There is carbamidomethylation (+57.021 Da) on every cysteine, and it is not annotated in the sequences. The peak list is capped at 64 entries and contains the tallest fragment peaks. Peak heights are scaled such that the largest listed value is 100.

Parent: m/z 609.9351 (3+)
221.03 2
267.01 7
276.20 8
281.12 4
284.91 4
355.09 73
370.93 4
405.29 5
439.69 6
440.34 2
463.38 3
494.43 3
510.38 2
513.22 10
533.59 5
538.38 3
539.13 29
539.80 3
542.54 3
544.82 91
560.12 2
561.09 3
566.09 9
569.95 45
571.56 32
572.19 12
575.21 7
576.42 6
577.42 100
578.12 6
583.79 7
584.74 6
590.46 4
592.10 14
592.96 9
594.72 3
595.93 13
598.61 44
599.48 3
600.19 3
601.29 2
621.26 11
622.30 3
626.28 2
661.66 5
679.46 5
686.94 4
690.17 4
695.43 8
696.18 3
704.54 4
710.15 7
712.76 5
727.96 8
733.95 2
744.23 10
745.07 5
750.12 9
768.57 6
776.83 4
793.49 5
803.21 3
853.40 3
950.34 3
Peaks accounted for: {"276.20": "y2 +TR", "405.29": "y3 +E", "621.26": "y5 +SE", "750.12": "y6 +E", "439.69": "y7++ +K", "513.22": "y8++ +F", "569.95": "y9++ +L", "793.49": "y12++ +S(ph)S(ph)L", "572.19": "y13+++ +K", "690.17": "b5", "803.21": "b6 +L", "950.34": "b7 +F", "776.83": "b12++", "744.23": "y12-H3PO4++", "566.09": "y13-H2O+++", "560.12": "b4-NH3", "592.10": "b5-H3PO4", "598.61": "b10-H3PO4++", "727.96": "b12-H3PO4++", "577.42": "p-H3PO4+++", "622.30": "y5 isotope"}
Interpretation: NKS(ph)S(ph)LLFKESEETR (confidence 0.99)
Chemical formula: C71H120N20O32P2
Mass error: -1.0 ppm
Explained intensity: 44%
Protein: Folliculin-interacting protein 1 (Fnip1, Q68FD7)
Location: 591-604

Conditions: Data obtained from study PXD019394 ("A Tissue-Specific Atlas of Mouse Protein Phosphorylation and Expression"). Biological source: Mus musculus. Sample details: run type: fraction series; material: testis; extract: phosphopeptides, SCX-IMAC enrichment; fraction: 10. The digesting enzyme was trypsin. The fragmentation method was CID, and the measurements were made on LTQ Orbitrap. Fragment m/z values are accurate only to about 0.5.